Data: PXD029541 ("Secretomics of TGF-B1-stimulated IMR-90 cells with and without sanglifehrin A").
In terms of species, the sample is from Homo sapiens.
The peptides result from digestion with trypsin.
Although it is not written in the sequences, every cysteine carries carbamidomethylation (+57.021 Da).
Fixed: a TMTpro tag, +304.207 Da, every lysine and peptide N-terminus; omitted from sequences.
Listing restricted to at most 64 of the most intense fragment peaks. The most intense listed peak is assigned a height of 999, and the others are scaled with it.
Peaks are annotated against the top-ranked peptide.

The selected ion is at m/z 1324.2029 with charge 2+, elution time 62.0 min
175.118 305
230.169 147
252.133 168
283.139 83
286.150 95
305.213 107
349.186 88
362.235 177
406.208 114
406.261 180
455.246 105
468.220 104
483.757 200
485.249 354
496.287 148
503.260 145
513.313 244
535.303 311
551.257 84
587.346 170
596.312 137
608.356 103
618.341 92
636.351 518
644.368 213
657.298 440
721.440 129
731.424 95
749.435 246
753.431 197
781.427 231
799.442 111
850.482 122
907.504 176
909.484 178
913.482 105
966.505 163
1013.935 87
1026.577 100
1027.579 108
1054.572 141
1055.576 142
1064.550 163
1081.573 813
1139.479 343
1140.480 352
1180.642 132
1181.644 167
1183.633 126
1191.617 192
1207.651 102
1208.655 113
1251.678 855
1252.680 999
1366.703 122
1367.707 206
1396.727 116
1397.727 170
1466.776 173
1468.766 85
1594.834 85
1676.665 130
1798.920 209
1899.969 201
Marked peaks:
- 1252.680: y12 13C
- 1251.678: y12
- 1081.573: y10
- 636.351: b3
- 535.303: b2
- 175.118: y1
- 749.435: b4
- 513.313: y4
- 781.427: y7-H2O
- 406.261: b1
- 907.504: b6
- 1397.727: b10 13C
- 1181.644: y11 13C
- 966.505: y9-H2O
- 1064.550: y10-NH3
- 496.287: y4-NH3
- 1055.576: b7 13C
- 1054.572: b7
- 1180.642: y11
- 721.440: a4
- 850.482: b5
- 1366.703: y13
- 1396.727: b10
- 799.442: y7
- 1027.579: a7 13C
- 305.213: intact tag
- 913.482: y8
- 468.220: int PANGQ
- 608.356: a3
- 1026.577: a7
- 731.424: b4-H2O
- 286.150: y2-NH3
- 618.341: b3-H2O
- 283.139: int PAN
Sequences that fit:
#1 TETITGFQVDAVPANGQTPIQR (confidence 99%)
Molecular formula: C109[13C]7H188N30[15N]2O38
Calculated monoisotopic mass: 2646.3938 Da
Precursor error: -1.0 ppm
Bond coverage: 15 of 21
Precursor neutral mass: 2646.391 Da
Residues the ladder does not order: Q8-V9, P13-A14, G16-T18, P19-Q21